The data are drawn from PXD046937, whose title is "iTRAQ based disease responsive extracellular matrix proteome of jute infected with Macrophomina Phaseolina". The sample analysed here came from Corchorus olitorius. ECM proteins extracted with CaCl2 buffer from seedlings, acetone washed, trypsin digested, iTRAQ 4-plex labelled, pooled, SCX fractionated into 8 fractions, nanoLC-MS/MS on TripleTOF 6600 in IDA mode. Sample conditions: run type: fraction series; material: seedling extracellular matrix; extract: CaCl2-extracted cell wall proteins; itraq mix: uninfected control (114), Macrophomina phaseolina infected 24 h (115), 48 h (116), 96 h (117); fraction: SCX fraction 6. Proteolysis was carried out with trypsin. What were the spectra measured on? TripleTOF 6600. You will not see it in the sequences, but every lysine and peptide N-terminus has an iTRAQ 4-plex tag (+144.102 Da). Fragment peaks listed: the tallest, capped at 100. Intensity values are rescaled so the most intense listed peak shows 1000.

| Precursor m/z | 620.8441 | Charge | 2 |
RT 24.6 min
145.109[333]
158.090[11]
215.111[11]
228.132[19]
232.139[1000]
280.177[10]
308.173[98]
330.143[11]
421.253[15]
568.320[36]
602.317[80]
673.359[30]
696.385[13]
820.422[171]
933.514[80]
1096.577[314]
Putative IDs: {"YLFAGVVDGR": 0.99}
Formula: C55[13C]3H89N14[15N]O15 | Calculated monoisotopic mass: 1239.6734 Da | Precursor error: +0.2 ppm | Explained intensity: 86% | Source protein: 5-methyltetrahydropteroyltriglutamate--homocysteine S-methyltransferase (COLO4_28609, A0A1R3HJE1) | Species: Corchorus olitorius | Precursor neutral mass: 1239.674 Da
Peak identities:
- 232.14: y2
- 145.11: whole tag
- 820.42: y8
- 308.17: b1
- 602.32: y6
- 933.51: y9
- 568.32: b3
- 673.36: y7
- 228.13: internal AGV
- 421.25: b2
- 696.39: b5
- 158.09: y1-NH3
- 330.14: y3-NH3
- 215.11: y2-NH3
- 280.18: a1